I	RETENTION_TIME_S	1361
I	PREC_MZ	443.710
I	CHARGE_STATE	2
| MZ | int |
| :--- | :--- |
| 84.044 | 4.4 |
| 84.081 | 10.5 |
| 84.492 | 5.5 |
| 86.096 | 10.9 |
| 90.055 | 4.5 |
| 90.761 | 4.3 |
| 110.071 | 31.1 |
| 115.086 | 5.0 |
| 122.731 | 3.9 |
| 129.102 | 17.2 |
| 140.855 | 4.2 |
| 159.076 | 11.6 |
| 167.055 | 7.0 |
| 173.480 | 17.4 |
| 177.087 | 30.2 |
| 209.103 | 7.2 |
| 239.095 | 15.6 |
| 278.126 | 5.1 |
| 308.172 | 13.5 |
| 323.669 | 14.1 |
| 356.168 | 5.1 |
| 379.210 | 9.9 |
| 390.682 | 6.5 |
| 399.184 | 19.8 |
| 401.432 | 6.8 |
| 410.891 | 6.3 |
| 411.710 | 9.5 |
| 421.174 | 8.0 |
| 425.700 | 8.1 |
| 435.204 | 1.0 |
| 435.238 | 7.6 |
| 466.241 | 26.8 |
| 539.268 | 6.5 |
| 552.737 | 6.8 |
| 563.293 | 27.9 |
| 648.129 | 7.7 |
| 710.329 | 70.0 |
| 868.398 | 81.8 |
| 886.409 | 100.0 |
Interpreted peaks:
* 90.055 = y1 +A
* 177.087 = y2 +S
* 421.174 = y4 +PM[Oxidation]
* 308.172 = b3 +GLH
* 379.210 = b4 +A
* 466.241 = b5 +S
* 563.293 = b6 +P
* 710.329 = b7 +M[Oxidation]
* 399.184 = b8^2 +S
* 159.076 = y2-H2O
* 411.710 = precursor-CH4SO^2
* 886.409 = precursor
* 209.103 = int(HA)
* 86.096 = immonium L/I
* 110.071 = immonium H
Leading candidate: GLHASPM[Oxidation]SA
Probability correct: 99%
PTMs: oxidation on M7
Molecular formula: C36H59N11O13S
Share of listed intensity explained: 60%
Observed mass: 885.405 Da

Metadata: Organism(s): Homo sapiens. The sample: run type: fraction series; strain: SK-N-MC expressing HLA-A*02:01; material: cells; health: Ewing sarcoma; treatment: untreated; extract: HLA class I peptides (bb7.2 immunoprecipitation); fraction: 2. No digest: the peptides were measured without adding a protease. Instrument = Orbitrap Fusion.